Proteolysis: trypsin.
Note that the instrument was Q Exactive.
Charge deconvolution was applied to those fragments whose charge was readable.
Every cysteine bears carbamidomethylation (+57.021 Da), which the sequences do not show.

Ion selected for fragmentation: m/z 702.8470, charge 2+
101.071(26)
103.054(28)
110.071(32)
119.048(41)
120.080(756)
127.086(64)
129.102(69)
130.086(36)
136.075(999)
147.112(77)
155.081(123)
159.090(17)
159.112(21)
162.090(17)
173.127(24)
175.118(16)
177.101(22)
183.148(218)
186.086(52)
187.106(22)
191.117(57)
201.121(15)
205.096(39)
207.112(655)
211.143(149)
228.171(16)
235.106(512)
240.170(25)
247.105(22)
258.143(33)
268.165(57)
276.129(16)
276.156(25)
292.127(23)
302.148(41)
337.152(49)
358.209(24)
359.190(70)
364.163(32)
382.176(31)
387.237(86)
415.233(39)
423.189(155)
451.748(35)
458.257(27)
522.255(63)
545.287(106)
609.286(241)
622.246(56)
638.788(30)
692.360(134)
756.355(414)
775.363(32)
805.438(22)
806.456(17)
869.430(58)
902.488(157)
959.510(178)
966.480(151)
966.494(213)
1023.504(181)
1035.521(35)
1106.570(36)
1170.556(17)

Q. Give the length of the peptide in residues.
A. It contains 12 residues.

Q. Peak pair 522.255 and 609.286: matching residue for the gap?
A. Gap 87.031: serine (S), residue mass 87.032.

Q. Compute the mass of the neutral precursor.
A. 1403.679 Da [(m/z − 1.00728) × 2].

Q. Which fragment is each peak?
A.
147.112,y(1)
276.156,y(2)
423.189,y(3)
522.255,y(4)
609.286,y(5)
756.355,y(6)
869.430,y(7)
966.494,y(8)
1023.504,y(9)
235.106,b(2)
382.176,b(3)
129.102,y(1)-H2O
130.086,y(1)-NH3
258.143,y(2)-H2O
359.190,y(3)-CH4SO
458.257,y(4)-CH4SO
545.287,y(5)-CH4SO
692.360,y(6)-CH4SO
805.438,y(7)-CH4SO
902.488,y(8)-CH4SO
959.510,y(9)-CH4SO
364.163,b(3)-H2O
207.112,a(2)
127.086,int(GP-CO)
155.081,int(GP)
159.112,int(SV-CO)
177.101,int(FG-CO)
183.148,int(PL-CO)
187.106,int(SV)
205.096,int(FG)
211.143,int(PL)
268.165,int(GPL)
302.148,int(FGP)
358.209,int(PLF)
415.233,int(FGPL)
120.080,imm(F)
136.075,imm(Y)

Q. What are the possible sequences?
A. YAFGPLFSVM[+15.9949]EK (0.99)

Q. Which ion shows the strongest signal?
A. Identity of m/z 136.075: imm(Y) - the immonium ion of tyrosine.

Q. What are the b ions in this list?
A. b2 and b3.

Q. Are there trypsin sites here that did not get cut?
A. It has none.